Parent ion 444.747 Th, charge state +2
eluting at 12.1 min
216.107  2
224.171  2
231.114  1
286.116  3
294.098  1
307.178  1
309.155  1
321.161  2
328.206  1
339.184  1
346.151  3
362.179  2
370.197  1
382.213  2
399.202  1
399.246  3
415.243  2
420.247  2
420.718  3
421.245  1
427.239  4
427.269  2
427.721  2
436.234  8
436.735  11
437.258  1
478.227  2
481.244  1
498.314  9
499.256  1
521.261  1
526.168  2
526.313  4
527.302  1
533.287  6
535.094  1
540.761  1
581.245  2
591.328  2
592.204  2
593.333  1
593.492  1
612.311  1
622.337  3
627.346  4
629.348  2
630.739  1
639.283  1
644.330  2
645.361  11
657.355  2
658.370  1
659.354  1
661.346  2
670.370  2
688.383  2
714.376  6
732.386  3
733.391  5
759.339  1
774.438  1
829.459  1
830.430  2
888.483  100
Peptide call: RAQAVMGR, probability 99%
Modified residues: none; Elemental formula: C35H65N15O10S; Explained intensity: 59%; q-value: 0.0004; Protein match: beta-N-acetylhexosaminidase (CCNA_02085, A0A0H3C9G9); Protein positions: 312-319; Neutral mass: 887.479 Da
Peak labels:
216.107  2 (unassigned)
224.171  2 (unassigned)
231.114  1 (unassigned)
286.116  3 (unassigned)
294.098  1 (unassigned)
307.178  1 (unassigned)
309.155  1 (unassigned)
321.161  2 (unassigned)
328.206  1 (a3)
339.184  1 (b3-NH3)
346.151  3 (y3-NH3)
362.179  2 (unassigned)
370.197  1 (unassigned)
382.213  2 (unassigned)
399.202  1 (unassigned)
399.246  3 (a4)
415.243  2 (unassigned)
420.247  2 (unassigned)
420.718  3 (unassigned)
421.245  1 (unassigned)
427.239  4 (b4)
427.269  2 (unassigned)
427.721  2 (unassigned)
436.234  8 (precursor-NH3++)
436.735  11 (unassigned)
437.258  1 (unassigned)
478.227  2 (unassigned)
481.244  1 (unassigned)
498.314  9 (a5)
499.256  1 (unassigned)
521.261  1 (unassigned)
526.168  2 (unassigned)
526.313  4 (b5)
527.302  1 (unassigned)
533.287  6 (y5)
535.094  1 (unassigned)
540.761  1 (unassigned)
581.245  2 (unassigned)
591.328  2 (unassigned)
592.204  2 (unassigned)
593.333  1 (unassigned)
593.492  1 (unassigned)
612.311  1 (unassigned)
622.337  3 (unassigned)
627.346  4 (unassigned)
629.348  2 (unassigned)
630.739  1 (unassigned)
639.283  1 (unassigned)
644.330  2 (y6-NH3)
645.361  11 (unassigned)
657.355  2 (b6)
658.370  1 (unassigned)
659.354  1 (unassigned)
661.346  2 (y6)
670.370  2 (unassigned)
688.383  2 (unassigned)
714.376  6 (b7)
732.386  3 (y7)
733.391  5 (unassigned)
759.339  1 (unassigned)
774.438  1 (unassigned)
829.459  1 (unassigned)
830.430  2 (unassigned)
888.483  100 (precursor)

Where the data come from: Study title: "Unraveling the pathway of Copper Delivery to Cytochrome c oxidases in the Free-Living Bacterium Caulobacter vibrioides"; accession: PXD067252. Species of origin: Caulobacter vibrioides NA1000. The study examines how Caulobacter vibrioides delivers copper to its aa3-type and cbb3-type cytochrome c oxidases, including the roles of the FixI ATPase, the PccA chaperone, CtaG and the outer membrane receptor TccA. Label-free proteomics compared whole-cell proteomes of wild type and Cu-trafficking or oxidase mutants, and of cells grown aerobically or microaerobically in PYE medium. Sample conditions: strain: NA1000; material: whole cells. Protease used: trypsin. Acquired on timsTOF Pro.